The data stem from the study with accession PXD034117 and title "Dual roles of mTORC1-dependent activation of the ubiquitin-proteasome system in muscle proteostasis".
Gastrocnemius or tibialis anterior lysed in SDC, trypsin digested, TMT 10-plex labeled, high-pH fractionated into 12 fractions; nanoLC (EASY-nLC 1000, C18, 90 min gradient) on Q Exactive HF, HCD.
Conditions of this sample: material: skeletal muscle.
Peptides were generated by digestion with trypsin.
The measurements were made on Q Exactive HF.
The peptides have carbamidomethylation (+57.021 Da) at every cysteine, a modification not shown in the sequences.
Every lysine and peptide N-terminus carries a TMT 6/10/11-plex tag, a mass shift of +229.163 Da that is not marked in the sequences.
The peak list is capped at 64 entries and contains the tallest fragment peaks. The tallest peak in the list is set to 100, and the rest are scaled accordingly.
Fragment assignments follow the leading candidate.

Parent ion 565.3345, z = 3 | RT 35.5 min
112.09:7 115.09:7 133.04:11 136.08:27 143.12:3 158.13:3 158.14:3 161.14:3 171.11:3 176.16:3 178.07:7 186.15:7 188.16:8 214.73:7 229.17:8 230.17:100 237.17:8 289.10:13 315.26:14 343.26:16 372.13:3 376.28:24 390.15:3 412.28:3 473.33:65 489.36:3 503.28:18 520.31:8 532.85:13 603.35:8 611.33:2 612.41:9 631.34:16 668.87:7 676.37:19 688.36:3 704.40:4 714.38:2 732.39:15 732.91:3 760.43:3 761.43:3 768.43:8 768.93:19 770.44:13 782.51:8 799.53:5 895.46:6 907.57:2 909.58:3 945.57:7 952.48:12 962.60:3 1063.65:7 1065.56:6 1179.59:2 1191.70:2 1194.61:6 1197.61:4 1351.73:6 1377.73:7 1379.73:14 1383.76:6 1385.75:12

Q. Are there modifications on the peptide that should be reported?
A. No, none to report.

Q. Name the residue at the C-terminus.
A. It is lysine (K).

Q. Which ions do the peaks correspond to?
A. 376.28: y1 +K, 473.33: y2 +P, 237.17: y2 2+, 799.53: y5 +GLR, 962.60: y6 +Y, 1063.65: y7 +T, 1191.70: y8 +Q, 1351.73: y9 +C, 676.37: y9 2+, 343.26: b1 +I, 503.28: b2 +C, 631.34: b3 +Q, 732.39: b4 +T, 895.46: b5 +Y, 952.48: b6 +G, 1065.56: b7 +L, 611.33: b8 2+ +R, 612.41: y3-NH3, 782.51: y5-NH3, 945.57: y6-NH3, 714.38: b4-H2O, 315.26: a1, 603.35: a3, 704.40: a4, 143.12: internal GL-CO, 171.11: internal GL, 289.10: internal CQ, 372.13: internal CQT-H2O, 390.15: internal CQT, 112.09: Imm-R-NH3, 133.04: Imm-C(cam), 136.08: Imm-Y, 230.17: intact tag

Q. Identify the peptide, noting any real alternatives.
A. ICQTYGLRPK (very strong)

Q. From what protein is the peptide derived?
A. Alpha-actinin-3 (Actn3, O88990), residues 591 to 600.

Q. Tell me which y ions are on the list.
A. y1, y2, y5, y6, y7, y8 and y9.